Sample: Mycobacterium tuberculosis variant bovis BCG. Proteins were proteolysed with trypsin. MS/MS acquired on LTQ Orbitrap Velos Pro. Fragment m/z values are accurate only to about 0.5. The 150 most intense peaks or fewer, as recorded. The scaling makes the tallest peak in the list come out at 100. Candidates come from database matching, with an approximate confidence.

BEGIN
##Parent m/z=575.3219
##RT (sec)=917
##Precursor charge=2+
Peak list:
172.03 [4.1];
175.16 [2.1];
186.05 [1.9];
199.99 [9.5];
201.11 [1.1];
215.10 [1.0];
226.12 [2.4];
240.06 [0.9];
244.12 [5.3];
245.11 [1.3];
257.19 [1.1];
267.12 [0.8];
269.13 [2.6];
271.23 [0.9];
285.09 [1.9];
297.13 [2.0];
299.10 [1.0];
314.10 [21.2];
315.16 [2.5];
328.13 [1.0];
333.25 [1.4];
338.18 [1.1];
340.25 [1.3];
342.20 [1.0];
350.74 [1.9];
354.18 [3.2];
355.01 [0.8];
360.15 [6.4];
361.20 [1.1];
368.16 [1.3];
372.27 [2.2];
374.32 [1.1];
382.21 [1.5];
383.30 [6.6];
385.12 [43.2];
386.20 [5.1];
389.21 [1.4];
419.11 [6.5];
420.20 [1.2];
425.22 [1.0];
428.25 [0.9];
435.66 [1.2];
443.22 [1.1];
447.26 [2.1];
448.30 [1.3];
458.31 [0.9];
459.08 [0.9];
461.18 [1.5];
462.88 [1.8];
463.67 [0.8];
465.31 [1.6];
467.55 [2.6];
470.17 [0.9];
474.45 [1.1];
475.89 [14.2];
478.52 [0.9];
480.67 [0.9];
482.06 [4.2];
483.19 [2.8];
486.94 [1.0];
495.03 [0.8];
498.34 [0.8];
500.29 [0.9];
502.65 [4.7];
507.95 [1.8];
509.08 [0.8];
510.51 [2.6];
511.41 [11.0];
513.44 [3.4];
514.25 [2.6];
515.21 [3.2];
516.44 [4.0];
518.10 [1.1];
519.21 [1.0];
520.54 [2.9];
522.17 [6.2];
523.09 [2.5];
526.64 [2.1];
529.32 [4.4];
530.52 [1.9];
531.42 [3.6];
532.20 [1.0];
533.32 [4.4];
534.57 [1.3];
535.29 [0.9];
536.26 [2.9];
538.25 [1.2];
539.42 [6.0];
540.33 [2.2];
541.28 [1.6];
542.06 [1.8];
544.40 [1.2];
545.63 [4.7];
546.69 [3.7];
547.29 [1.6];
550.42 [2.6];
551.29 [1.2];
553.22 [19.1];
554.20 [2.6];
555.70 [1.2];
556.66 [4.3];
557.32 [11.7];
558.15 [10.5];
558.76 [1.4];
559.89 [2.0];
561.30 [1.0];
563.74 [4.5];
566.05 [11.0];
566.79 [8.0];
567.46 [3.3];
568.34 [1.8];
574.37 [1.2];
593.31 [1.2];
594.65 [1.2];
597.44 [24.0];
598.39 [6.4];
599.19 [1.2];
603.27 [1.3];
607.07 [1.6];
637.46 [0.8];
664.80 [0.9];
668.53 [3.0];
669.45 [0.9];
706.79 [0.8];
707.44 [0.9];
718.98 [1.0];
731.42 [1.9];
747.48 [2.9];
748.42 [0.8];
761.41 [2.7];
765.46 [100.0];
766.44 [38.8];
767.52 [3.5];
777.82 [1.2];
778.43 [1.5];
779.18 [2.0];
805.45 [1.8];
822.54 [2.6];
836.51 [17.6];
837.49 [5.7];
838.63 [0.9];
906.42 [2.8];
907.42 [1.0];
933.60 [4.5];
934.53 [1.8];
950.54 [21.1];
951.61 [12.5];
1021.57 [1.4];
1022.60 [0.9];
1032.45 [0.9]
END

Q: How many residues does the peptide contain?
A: It has 12 residues.

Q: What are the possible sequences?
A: [+57.0215]-AANAPAPGAKPK (confidence 85%)

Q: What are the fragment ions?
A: 172.03 = a(2); 199.99 = b(2); 226.12 = y(2)-H2O; 244.12 = y(2); 297.13 = b(3)-NH3; 314.10 = b(3); 354.18 = y(3)-H2O; 355.01 = y(3)-H2O iso1; 372.27 = y(3); 385.12 = b(4); 386.20 = b(4) iso1; 475.89 = y(10)^2; 511.41 = y(11)^2; 536.26 = b(6)-NH3; 553.22 = b(6); 554.20 = b(6) iso1; 566.05 = p-H2O^2; 597.44 = y(6); 598.39 = y(6) iso1; 761.41 = b(9)-NH3; 765.46 = y(8); 766.44 = y(8) iso1; 836.51 = y(9); 837.49 = y(9) iso1; 906.42 = b(10); 907.42 = b(10) iso1; 950.54 = y(10); 951.61 = y(10) iso1

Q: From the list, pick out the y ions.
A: y2, y3, y6, y8, y9, y10 and y11.

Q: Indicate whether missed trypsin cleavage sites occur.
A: No missed cleavages.